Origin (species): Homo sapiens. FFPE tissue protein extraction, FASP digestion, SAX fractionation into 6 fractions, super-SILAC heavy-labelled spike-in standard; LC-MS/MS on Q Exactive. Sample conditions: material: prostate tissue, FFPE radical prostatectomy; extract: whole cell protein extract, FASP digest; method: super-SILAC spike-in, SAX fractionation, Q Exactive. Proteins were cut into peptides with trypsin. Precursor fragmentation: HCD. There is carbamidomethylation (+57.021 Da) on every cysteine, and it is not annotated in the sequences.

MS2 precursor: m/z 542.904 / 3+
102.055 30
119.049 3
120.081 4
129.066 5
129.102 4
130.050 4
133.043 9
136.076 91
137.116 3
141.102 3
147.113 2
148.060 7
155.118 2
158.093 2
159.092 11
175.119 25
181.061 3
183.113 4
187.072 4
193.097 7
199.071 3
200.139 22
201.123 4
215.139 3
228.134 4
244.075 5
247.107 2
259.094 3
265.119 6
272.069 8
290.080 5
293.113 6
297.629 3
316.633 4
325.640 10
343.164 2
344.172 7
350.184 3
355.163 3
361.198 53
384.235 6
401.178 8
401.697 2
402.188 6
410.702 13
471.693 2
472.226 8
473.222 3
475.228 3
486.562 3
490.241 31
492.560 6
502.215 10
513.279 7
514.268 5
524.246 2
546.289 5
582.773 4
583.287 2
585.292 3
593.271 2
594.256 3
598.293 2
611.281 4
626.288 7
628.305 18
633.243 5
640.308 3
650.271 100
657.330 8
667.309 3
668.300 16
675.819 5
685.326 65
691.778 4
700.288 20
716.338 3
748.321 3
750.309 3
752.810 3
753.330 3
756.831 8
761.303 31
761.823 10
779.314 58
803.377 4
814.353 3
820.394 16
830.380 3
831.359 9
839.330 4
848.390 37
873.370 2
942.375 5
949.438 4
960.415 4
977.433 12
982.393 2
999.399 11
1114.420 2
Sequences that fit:
1) NLREN[Deamidated]GYECEWR: 0.99
Mods: deamidation on N5; Explained intensity: 79%; From protein: von Willebrand factor (VWF, P04275)
Interpreted peaks:
650.271 → y(4)
136.076 → imm Y
685.326 → b(6)
779.314 → y(5)
361.198 → y(2)
848.390 → b(7)
761.303 → y(5)-H2O
490.241 → y(3)
102.055 → imm E
175.119 → y(1)
200.139 → a(2)
700.288 → y(10)²⁺
628.305 → b(5)
820.394 → a(7)
668.300 → b(6)-NH3
977.433 → b(8)
999.399 → y(7)
159.092 → imm W
325.640 → y(4)²⁺
133.043 → imm C(cam)
831.359 → b(7)-NH3
657.330 → a(6)
272.069 → internal-EC-H2O
756.831 → y(11)²⁺
401.178 → internal-REN[Deamidated]
472.226 → y(3)-H2O
513.279 → b(4)
344.172 → y(2)-NH3
384.235 → b(3)
293.113 → internal-YE
265.119 → internal-YE-CO
290.080 → internal-EC
633.243 → y(4)-NH3
942.375 → y(6)
228.134 → b(2)
611.281 → b(5)-NH3
949.438 → a(8)
691.778 → y(10)-NH3²⁺
316.633 → y(4)-H2O²⁺
830.380 → b(7)-H2O
748.321 → y(11)-NH3²⁺
343.164 → b(6)²⁺
471.693 → y(6)²⁺
1114.420 → y(8)
158.093 → y(1)-NH3